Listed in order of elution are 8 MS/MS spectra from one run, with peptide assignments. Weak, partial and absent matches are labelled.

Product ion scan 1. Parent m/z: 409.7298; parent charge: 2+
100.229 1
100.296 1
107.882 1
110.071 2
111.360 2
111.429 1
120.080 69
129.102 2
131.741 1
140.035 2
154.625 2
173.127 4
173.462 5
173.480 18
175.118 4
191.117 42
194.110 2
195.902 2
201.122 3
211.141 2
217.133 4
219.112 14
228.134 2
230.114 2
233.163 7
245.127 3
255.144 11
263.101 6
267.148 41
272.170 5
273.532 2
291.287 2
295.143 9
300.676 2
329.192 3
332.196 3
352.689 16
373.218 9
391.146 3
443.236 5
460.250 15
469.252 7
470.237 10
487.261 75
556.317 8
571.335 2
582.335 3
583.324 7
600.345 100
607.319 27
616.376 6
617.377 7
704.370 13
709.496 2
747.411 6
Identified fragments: nothing assigned
Peptide call: no reliable match

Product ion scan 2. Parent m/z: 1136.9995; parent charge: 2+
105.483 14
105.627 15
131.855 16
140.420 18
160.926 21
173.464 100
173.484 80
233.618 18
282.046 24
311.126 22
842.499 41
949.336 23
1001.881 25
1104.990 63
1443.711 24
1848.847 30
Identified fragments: nothing assigned
Peptide call: none found

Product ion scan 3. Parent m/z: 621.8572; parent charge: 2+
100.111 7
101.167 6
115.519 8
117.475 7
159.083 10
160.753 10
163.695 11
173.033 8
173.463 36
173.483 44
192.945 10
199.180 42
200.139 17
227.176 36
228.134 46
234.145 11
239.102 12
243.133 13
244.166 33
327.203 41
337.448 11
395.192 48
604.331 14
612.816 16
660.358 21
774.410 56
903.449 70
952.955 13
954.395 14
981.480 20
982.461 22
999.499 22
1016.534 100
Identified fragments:
mz,ion
234.15,y2
660.36,y6
774.41,y7
903.45,y8
1016.53,y9
227.18,b2
999.50,y9-NH3
199.18,a2
243.13,int(LE)
Peptide call: ILLENGQQISK
Certainty: 90%
Not ruled out: none close

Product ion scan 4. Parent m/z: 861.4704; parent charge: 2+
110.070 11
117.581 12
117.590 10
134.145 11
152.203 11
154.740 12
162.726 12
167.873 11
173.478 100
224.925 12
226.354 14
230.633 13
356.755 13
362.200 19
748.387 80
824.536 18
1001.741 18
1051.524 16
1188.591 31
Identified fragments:
mz,ion
362.20,y3
1051.52,y9
1188.59,y10
748.39,y13(2+)
110.07,H immonium
Peptide call: LIHGLHAVYNEINTK
Certainty: 90%
Not ruled out: none close

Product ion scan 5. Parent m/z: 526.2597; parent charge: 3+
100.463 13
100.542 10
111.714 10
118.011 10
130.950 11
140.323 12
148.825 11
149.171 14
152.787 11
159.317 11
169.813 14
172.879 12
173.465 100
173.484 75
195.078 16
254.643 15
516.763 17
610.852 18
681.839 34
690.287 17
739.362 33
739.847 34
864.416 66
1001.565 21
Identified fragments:
mz,ion
864.42,y8
681.84,y12(2+)
739.36,y13(2+)
Peptide call: VDFTLHPDAEFASK
Certainty: 60%
Not ruled out: another sequence or form, 40%

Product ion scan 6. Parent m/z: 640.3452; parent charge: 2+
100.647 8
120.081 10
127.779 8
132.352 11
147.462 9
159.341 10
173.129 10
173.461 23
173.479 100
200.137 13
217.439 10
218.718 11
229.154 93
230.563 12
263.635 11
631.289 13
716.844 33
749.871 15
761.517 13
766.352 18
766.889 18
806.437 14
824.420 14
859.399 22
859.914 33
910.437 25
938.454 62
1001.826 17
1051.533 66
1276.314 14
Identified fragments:
mz,ion
229.15,y2
824.42,b8
938.45,b9
1051.53,b10
Peptide call: AVHINTGMNLPL
Certainty: 85%
Not ruled out: another sequence or form, 15%

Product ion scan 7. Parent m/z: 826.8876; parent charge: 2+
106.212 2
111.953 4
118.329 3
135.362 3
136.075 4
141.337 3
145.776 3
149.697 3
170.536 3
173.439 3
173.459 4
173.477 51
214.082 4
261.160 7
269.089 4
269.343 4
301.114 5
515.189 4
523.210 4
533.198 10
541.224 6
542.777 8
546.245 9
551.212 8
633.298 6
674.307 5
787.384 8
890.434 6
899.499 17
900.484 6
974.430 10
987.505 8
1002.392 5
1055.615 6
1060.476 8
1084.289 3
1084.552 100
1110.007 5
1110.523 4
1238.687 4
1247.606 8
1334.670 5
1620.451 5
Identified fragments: nothing assigned
Peptide call: no reliable match

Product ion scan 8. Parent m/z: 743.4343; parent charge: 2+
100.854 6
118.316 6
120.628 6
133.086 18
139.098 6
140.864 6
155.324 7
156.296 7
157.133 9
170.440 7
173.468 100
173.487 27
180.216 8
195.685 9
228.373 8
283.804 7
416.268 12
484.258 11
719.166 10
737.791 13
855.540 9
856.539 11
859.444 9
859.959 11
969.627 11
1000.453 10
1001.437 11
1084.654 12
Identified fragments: nothing assigned
Peptide call: not identified

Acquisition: Taxonomy: Schizosaccharomyces japonicus. The study asks which proteins stably or transiently associate with the nuclear poly(A)-binding protein Pab2 in fission yeast Schizosaccharomyces japonicus, as part of work on Pab2's role in centromeric heterochromatin. Biotinylated proteins from a strain expressing Pab2-TurboID were compared with those from the untagged parental strain. Sample conditions: material: vegetative cells; genotype: Pab2-TurboID fusion; treatment: bait: Pab2-TurboID proximity labeling; extract: streptavidin enrichment of biotinylated proteins. Enzyme used for proteolysis: trypsin. Spectra were acquired by HCD fragmentation; the instrument was Orbitrap Fusion.